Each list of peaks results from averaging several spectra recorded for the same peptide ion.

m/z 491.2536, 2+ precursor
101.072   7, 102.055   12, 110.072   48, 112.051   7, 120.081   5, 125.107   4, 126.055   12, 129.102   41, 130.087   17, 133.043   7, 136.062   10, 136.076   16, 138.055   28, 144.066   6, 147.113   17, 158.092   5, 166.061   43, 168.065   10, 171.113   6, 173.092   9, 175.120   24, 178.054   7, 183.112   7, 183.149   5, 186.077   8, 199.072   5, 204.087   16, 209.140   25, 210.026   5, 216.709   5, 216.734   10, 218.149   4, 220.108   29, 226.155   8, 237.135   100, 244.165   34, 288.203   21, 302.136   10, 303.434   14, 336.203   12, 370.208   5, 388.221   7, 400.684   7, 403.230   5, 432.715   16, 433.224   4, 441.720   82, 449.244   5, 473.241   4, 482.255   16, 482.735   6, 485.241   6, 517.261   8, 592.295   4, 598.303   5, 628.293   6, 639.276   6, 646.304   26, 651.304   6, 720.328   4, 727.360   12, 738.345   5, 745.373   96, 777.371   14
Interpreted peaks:
| m/z | ion |
|---|---|
| 102.055 | Imm-E |
| 110.072 | Imm-H |
| 129.102 | y1-H2O |
| 130.087 | y1-NH3 |
| 147.113 | y1 |
| 209.140 | a2 |
| 226.155 | y2-H2O |
| 237.135 | b2 |
| 244.165 | y2 |
| 336.203 | b3 |
| 370.208 | y4-H2O |
| 388.221 | y4 |
| 432.715 | y8-H2O²⁺ |
| 433.224 | y8-H2O²⁺ 13C |
| 441.720 | y8²⁺ |
| 482.735 | precursor-NH3²⁺ |
| 517.261 | y5 |
| 628.293 | y6-H2O |
| 646.304 | y6 |
| 651.304 | b6 |
| 720.328 | b7-H2O |
| 727.360 | y7-H2O |
| 738.345 | b7 |
| 745.373 | y7 |
Top hit: VHVEEGSPK (confidence 0.99)
Elemental formula: C42H68N12O15
Calculated monoisotopic mass: 980.4927 Da
Explained intensity: 59%
Organism: Escherichia coli

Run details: Biological source: Escherichia coli. Fragmentation used: HCD.